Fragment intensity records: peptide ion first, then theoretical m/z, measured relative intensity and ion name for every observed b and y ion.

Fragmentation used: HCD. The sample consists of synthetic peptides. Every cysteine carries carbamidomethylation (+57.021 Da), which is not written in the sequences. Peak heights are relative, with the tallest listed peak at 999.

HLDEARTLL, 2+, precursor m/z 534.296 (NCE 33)
132.1019	20	y1
245.1860	10	y2
251.1503	529	b2
361.6826	30	b6(2+)
366.1772	50	b3
412.2065	50	b7(2+)
468.7485	90	b8(2+)
495.2198	40	b4
502.3347	20	y4
566.2569	10	b5
573.3719	190	y5
702.4145	240	y6
817.4414	999	y7
930.5255	639	y8

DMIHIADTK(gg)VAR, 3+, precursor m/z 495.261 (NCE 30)
175.1190	250	y1
246.1561	460	y2
247.0747	250	b2
294.1848	110	y4(2+)
344.7086	230	y5(2+)
345.2245	999	y3
497.2177	310	b4
562.8122	320	y9(2+)
587.3624	190	y4
610.3018	240	b5
619.3542	170	y10(2+)
681.3389	160	b6
684.8745	60	y11(2+)
688.4100	80	y5
796.3658	410	b7
803.4370	140	y6
874.4741	230	y7
897.4135	100	b8
987.5582	150	y8

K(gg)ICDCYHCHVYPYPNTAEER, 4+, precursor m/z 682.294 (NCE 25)
304.1616	40	y2
356.2292	30	b2
408.6960	529	y7(2+)
433.2041	60	y3
496.5374	70	b10(3+)
504.2412	110	y4
538.7540	150	y9(2+)
550.8918	340	b11(3+)
583.2428	150	b12(3+)
605.2889	140	y5
620.2856	50	y10(2+)
637.5972	180	b13(3+)
694.7682	140	b9(2+)
707.9625	40	b15(3+)
719.3318	150	y6
741.6450	20	b16(3+)
744.3025	340	b10(2+)
790.9824	20	y18(3+)
791.3174	20	b5
816.3846	819	y7
825.8342	999	b11(2+)
874.3605	70	b12(2+)
955.8922	719	b13(2+)
979.4479	50	y8
1061.4401	30	b15(2+)
1076.5007	100	y9

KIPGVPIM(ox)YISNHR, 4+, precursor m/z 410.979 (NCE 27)
175.1190	190	y1
242.1863	70	b2
257.1300	90	y4(2+)
296.6945	90	b6(2+)
312.1779	90	y2
313.6721	40	y5(2+)
339.2391	40	b3
382.8623	999	y9(3+)
395.2037	60	y6(2+)
396.2605	759	b4
426.2208	180	y3
467.2432	30	y12(3+)
468.7214	460	y7(2+)
495.3289	519	b5
513.2528	929	y4
525.2635	230	y8(2+)
573.7899	699	y9(2+)
592.3817	50	b6
608.3439	50	b11(2+)
626.3369	340	y5
705.4658	20	b7
789.4002	380	y6
936.4356	240	y7
1049.5197	20	y8

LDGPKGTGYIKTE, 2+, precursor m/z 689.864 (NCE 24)
249.1081	500	y2
377.2031	500	y3
575.8088	833	y11(2+)
616.3377	833	b12(2+)
889.4414	333	b9
1002.5255	999	b10
1130.6205	333	b11

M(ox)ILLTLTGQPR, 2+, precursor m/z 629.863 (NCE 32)
175.1190	30	y1
261.1267	769	b2
272.1717	150	y2
374.2108	999	b3
400.2303	40	y3
457.2518	260	y4
487.2949	50	b4
558.2994	380	y5
588.3425	40	b5
671.3835	370	y6
772.4312	919	y7
885.5153	809	y8
998.5993	719	y9
1111.6833	40	y10

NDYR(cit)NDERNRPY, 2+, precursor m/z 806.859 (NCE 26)
279.1339	60	y2
393.1405	30	b3
417.7145	60	y6(2+)
435.2350	10	y3
532.2494	50	y8(2+)
549.2780	10	y4
610.7920	10	y9(2+)
667.7952	220	b10(2+)
692.3237	999	y10(2+)
705.3791	50	y5
749.8371	10	y11(2+)
779.2955	60	b6
834.4217	130	y6
949.4486	10	y7
1063.4916	10	y8

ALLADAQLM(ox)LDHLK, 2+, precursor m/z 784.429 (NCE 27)
147.1128	130	y1
185.1284	759	b2
260.1969	130	y2
298.2125	839	b3
369.2496	230	b4
397.2558	250	y3
484.2766	230	b5
507.2761	10	y8(2+)
512.2827	220	y4
542.7946	100	y9(2+)
555.3137	160	b6
600.3081	220	y10(2+)
625.3668	170	y5
635.8267	579	y11(2+)
654.8345	40	b12(2+)
683.3723	210	b7
692.3687	999	y12(2+)
711.3765	20	b13(2+)
748.9107	110	y13(2+)
772.4022	420	y6
796.4564	130	b8
885.4863	500	y7
943.4918	60	b9
1013.5448	380	y8
1056.5758	40	b10
1084.5819	470	y9
1171.6028	60	b11
1199.6089	729	y10
1270.6460	649	y11
1308.6616	80	b12
1383.7301	210	y12
1421.7457	50	b13

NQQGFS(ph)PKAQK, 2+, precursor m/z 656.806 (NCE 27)
147.1128	320	y1
243.1088	919	b2
275.1714	130	y2
346.2085	310	y3
371.1674	380	b3
428.1888	170	b4
535.7551	90	y9(2+)
571.3562	719	y5
575.2573	80	b5
738.3546	300	y6
885.4230	150	y7
942.4445	999	y8
1038.4404	90	b9
1070.5031	150	y9
1166.4990	250	b10

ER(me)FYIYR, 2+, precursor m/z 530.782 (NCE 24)
175.1190	250	y1
300.1666	40	b2
338.1823	40	y2
447.2350	10	b3
451.2664	40	y3
466.2610	999	y6(2+)
610.2984	30	b4
614.3297	50	y4
723.3824	120	b5
761.3981	140	y5
886.4457	210	b6

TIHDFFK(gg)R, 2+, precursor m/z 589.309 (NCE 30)
175.1190	50	y1
215.1390	30	b2
352.1979	100	b3
417.2568	20	y2
467.2249	40	b4
482.2434	999	y6(2+)
538.7855	50	y7(2+)
564.3253	50	y3
614.2933	10	b5
711.3937	180	y4
826.4206	370	y5
963.4796	230	y6

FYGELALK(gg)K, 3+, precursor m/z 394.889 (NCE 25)
147.1128	120	y1
251.6710	50	y3(2+)
287.1896	40	y4(2+)
311.1390	350	b2
343.7316	140	y5(2+)
368.1605	160	b3
389.2507	639	y2
408.2529	130	y6(2+)
436.7636	70	y7(2+)
497.2031	390	b4
502.3347	999	y3
518.2953	90	y8(2+)
573.3719	999	y4
610.2871	190	b5
681.3243	70	b6
686.4559	500	y5
815.4985	310	y6
872.5200	180	y7

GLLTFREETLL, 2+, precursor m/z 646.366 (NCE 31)
132.1019	370	y1
171.1128	350	b2
245.1860	410	y2
284.1969	220	b3
346.2336	20	y3
385.2445	130	b4
473.7533	20	b8(2+)
524.2771	80	b9(2+)
688.4141	70	b6
760.4199	140	y6
817.4567	60	b7
907.4883	350	y7
946.4993	350	b8
1008.5360	849	y8
1047.5470	999	b9
1121.6201	310	y9
1160.6310	340	b10